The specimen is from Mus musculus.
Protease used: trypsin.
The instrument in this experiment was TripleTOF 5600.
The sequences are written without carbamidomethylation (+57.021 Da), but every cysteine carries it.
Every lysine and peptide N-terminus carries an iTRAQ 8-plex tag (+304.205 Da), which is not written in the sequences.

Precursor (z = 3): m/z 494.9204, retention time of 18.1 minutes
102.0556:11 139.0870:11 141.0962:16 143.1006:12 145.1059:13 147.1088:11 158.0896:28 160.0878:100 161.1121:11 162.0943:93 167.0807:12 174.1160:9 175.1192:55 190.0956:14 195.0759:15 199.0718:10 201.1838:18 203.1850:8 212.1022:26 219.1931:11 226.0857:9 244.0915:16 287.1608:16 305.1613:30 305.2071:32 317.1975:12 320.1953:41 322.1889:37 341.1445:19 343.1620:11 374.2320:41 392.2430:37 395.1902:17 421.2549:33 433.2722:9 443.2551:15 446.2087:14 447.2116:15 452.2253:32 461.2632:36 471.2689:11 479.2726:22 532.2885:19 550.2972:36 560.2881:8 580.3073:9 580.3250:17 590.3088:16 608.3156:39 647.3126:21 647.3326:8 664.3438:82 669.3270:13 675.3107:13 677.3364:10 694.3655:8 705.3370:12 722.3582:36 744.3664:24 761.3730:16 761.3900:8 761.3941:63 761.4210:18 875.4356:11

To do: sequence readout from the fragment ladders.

Precursor at m/z 494.9204 and 3+, hence neutral mass 1481.739 Da.

y ladder, read from the C-terminal end, beginning with water plus a proton (19.018):
y1 175.1192: +156.1014 = R
y2 322.1889: +147.0697 = F
y3 421.2549: +99.0660 = V
y4 550.2972: +129.0423 = E
y5 664.3438: +114.0466 = N
y6 761.3941: +97.0503 = P
y7 875.4356: +114.0415 = N
From the last y ion up to MH+: 607.31 = a stretch that the mass alone does not identify

b series, reading in from the N-terminus, initial value a proton (1.007):
b1 392.2430: +391.2357 = S with the terminal +304.21
b2 479.2726: +87.0296 = S
b3 608.3156: +129.0430 = E
b4 722.3582: +114.0426 = N

The matching sequence is SSENPNEVFR, which has a calculated mass of 1481.742 Da.

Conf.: very high, 99%
Fragment assignments:
m/z 102.06: immonium E
m/z 158.09: y1-NH3
m/z 175.12: y1
m/z 212.10: internal NP
m/z 244.09: internal EN
m/z 305.16: y2-NH3
m/z 322.19: y2
m/z 341.14: internal ENP
m/z 343.16: internal NEV
m/z 392.24: b1
m/z 421.25: y3
m/z 461.26: b2-H2O
m/z 479.27: b2
m/z 532.29: y4-H2O
m/z 550.30: y4
m/z 580.33: a3
m/z 590.31: b3-H2O
m/z 608.32: b3
m/z 647.31: y5-NH3
m/z 664.34: y5
m/z 694.37: a4
m/z 705.34: b4-NH3
m/z 722.36: b4
m/z 744.37: y6-NH3
m/z 761.39: y6
m/z 875.44: y7